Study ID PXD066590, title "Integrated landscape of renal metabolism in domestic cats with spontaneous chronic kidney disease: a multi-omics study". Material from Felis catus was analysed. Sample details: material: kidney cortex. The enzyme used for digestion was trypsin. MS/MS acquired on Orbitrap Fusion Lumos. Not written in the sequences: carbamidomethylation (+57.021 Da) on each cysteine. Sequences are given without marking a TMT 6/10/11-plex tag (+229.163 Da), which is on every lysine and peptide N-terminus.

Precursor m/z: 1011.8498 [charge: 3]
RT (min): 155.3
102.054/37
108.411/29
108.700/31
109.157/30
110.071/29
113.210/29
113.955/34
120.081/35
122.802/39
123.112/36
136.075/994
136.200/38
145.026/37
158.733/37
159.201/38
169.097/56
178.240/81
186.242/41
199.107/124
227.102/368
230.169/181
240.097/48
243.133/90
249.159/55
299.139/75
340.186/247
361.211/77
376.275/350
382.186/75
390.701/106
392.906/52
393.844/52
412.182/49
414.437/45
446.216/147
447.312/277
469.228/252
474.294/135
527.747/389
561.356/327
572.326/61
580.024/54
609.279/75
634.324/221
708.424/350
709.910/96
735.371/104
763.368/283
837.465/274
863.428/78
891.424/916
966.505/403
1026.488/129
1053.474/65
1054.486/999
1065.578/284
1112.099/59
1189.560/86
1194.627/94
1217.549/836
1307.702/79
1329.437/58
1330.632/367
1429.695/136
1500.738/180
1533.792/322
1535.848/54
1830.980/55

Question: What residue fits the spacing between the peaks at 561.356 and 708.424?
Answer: A gap of 147.068 fits phenylalanine (F), residue mass 147.068.

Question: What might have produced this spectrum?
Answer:
1) MLCEQYYLVAPELEVEEFNAK [0.99]

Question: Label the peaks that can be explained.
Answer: immonium E at 102.054 | immonium F at 120.081 | immonium Y at 136.075 | int AP at 169.097 | int PE-28 at 199.107 | int PE at 227.102 | cleaved tag at 230.169 | int EL at 243.133 | int PEL at 340.186 | b1 at 361.211 | y1 at 376.275 | y2 at 447.312 | int PELE at 469.228 | b2 at 474.294 | y3 at 561.356 | b3 at 634.324 | y4 at 708.424 | a4 at 735.371 | b4 at 763.368 | y5 at 837.465 | a5 at 863.428 | b5 at 891.424 | y6 at 966.505 | a6 at 1026.488 | b6 at 1054.486 | y7 at 1065.578 | a7 at 1189.560 | y8 at 1194.627 | b7 at 1217.549 | y9 at 1307.702 | b8 at 1330.632 | b9 at 1429.695 | b10 at 1500.738 | y11 at 1533.792

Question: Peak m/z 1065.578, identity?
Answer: m/z 1065.578, ion y7, the last 7 residues (VEEFNAK), charge 1+.